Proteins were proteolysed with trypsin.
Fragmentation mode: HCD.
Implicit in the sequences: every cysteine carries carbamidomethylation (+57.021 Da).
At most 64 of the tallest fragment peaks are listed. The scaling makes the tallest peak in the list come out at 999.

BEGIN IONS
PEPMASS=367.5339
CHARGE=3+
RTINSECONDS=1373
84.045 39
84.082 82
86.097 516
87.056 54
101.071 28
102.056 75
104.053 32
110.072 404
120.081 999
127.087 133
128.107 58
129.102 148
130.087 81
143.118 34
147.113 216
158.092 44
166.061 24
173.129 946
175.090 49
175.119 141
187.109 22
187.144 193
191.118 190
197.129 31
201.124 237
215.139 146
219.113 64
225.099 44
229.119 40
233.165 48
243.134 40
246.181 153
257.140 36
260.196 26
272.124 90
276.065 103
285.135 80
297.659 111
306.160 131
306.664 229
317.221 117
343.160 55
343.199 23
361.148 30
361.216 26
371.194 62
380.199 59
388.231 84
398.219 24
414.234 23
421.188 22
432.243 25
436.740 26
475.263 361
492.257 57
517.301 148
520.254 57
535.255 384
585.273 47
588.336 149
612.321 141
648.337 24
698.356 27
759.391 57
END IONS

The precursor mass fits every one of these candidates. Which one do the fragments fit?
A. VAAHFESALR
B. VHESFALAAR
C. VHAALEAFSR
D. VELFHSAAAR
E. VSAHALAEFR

D: VELFHSAAAR. Totals of matched b and y ions: 1 for A, 1 for B, 1 for C, 9 for D and 2 for E.

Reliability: 99%
Peak annotations: {"imm. F": 120.081, "imm. L/I": 86.097, "imm. H": 110.072, "y5": 475.263, "a2": 201.124, "y6^2": 306.664, "internal-EL-CO": 215.139, "y1": 175.119, "y6": 612.321, "y6-H2O^2": 297.659, "y4": 388.231, "internal-FH": 285.135, "imm. E": 102.056, "y7-H2O^2": 371.194, "y7^2": 380.199, "y9-H2O^2": 492.257, "y7": 759.391, "internal-HS": 225.099, "y1-NH3": 158.092, "internal-EL": 243.134, "b2": 229.119, "imm. E-H2O": 84.045, "internal-FH-CO": 257.140, "y8^2": 436.740, "internal-LFH": 398.219}